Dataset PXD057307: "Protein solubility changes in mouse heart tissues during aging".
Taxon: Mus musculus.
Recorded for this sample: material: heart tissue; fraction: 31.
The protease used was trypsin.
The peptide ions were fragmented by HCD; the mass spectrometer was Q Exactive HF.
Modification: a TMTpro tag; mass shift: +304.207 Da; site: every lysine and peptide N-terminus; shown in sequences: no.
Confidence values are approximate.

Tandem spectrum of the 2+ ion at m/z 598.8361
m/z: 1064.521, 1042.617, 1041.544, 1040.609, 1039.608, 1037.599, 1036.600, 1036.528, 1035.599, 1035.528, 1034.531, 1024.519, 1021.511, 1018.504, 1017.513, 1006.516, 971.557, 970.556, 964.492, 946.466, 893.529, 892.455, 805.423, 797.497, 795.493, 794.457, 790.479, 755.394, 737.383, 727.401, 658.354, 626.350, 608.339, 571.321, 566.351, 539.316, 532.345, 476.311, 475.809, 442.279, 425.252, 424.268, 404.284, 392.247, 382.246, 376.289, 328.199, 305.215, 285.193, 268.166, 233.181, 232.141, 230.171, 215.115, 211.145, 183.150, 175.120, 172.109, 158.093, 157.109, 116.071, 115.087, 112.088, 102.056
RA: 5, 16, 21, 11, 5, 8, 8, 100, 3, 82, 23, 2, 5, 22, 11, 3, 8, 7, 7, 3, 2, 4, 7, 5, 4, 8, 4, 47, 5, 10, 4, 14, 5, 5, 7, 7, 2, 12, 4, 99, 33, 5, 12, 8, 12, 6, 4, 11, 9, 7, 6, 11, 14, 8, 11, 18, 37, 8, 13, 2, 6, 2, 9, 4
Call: SFSEPLGR (almost certain, 99%)
Modifications: only the fixed ones
Chemical formula: C47[13C]7H86N12[15N]2O16
Calculated mass: 1195.6522 Da
Mass error: +4.6 ppm
Protein match: Myeloid leukemia factor 1 (Mlf1, Q9QWV4)
Location: 32-39
Protein's organism: Mus musculus
What each peak is: 102.06 is imm E; 112.09 is imm R-NH3; 157.11 is y1-H2O; 158.09 is y1-NH3; 175.12 is y1; 215.12 is y2-NH3; 232.14 is y2; 268.17 is internal PLG; 305.22 is whole tag; 328.20 is y3-NH3; 392.25 is b1; 424.27 is y4-H2O; 425.25 is y4-NH3; 442.28 is y4; 539.32 is b2; 571.32 is y5; 608.34 is b3-H2O; 626.35 is b3; 658.35 is y6; 727.40 is a4; 737.38 is b4-H2O; 755.39 is b4; 805.42 is y7